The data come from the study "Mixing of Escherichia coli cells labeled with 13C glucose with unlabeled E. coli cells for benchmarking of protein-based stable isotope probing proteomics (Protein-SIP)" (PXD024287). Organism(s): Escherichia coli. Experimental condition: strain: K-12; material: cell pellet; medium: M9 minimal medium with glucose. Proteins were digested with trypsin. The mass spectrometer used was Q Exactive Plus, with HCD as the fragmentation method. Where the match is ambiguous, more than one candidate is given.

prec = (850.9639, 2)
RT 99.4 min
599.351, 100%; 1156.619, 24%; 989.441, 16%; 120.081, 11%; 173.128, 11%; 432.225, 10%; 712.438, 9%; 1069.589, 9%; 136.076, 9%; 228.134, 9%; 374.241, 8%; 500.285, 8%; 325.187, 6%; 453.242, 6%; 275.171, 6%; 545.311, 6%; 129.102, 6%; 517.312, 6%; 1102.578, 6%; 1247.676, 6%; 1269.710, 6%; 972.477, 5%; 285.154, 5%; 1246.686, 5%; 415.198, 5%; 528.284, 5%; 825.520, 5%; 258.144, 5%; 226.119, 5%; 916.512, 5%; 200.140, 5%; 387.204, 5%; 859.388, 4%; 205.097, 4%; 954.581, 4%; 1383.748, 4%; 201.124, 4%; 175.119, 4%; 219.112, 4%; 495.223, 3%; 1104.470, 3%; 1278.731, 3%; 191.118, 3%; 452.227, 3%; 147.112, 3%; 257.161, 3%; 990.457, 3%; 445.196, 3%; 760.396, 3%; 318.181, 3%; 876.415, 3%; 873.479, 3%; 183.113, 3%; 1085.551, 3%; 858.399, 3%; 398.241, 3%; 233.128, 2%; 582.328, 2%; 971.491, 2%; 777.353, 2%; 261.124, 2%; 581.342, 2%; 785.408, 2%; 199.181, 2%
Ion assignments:
147.112  y1 +K
275.171  y2 +Q
374.241  y3 +V
599.351  y5 +PQ
712.438  y6 +I
825.520  y7 +L
1069.589  y9 +DE
1156.619  y10 +S
1269.710  y11 +L
1383.748  y12 +N
205.097  b2 +FG
318.181  b3 +L
432.225  b4 +N
545.311  b5 +L
876.415  b8 +SDE
1102.578  b10 +LI
129.102  y1-H2O
257.161  y2-H2O
258.144  y2-NH3
582.328  y5-NH3
415.198  b4-NH3
528.284  b5-NH3
858.399  b8-H2O
859.388  b8-NH3
971.491  b9-H2O
972.477  b9-NH3
1085.551  b10-NH3
517.312  a5
173.128  int LS-CO
183.113  int LS-H2O
200.140  int LN-CO
201.124  int LS
226.119  int PQ
228.134  int LN
285.154  int GLN
325.187  int PQV
398.241  int GLNL
445.196  int LSDE
120.081  imm. F
Putative peptide: FGLNLSDELIPQVQK [very strong, 99%]
Modified residues: none
Share of listed intensity explained: 75%
Cleavages seen: 11 of 14
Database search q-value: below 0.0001
Source protein: 5-amino-6-(5-phospho-D-ribitylamino)uracil phosphatase YbjI (ybjI, P75809)
Organism: Escherichia coli
Order not shown by the fragments: F1-G2, D7-E8, P11-Q12